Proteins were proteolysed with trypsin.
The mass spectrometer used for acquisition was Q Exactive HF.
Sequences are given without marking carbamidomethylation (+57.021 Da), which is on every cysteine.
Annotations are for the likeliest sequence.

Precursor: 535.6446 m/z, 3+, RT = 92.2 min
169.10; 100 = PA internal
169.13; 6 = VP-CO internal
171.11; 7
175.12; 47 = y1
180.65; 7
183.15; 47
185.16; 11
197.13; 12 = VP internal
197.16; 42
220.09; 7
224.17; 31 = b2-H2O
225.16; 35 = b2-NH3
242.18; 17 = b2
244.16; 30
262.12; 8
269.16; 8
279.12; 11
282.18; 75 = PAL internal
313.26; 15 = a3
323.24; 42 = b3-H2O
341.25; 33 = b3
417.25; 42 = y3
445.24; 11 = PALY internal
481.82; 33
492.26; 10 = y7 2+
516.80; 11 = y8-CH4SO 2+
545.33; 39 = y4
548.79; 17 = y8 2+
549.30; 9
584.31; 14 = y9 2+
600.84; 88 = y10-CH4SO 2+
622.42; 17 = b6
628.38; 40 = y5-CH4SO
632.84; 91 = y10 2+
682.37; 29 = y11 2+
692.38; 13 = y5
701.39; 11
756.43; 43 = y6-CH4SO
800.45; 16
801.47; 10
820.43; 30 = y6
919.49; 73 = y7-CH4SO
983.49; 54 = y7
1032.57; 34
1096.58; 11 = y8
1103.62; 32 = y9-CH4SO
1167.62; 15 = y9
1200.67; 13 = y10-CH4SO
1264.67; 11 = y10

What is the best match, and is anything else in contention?
1. KLVPALYQM[Oxidation]KLER, firm, 99%

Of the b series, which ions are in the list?
b2, b3 and b6.

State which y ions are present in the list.
y1, y3, y4, y5, y6, y7, y8, y9, y10 and y11.

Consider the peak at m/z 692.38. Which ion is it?
What appears at m/z 692.38 is y5, namely the last 5 residues (MKLER), charge 1+.

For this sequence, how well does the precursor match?
Calculated m/z 535.6446 implies an error of 0.0 ppm.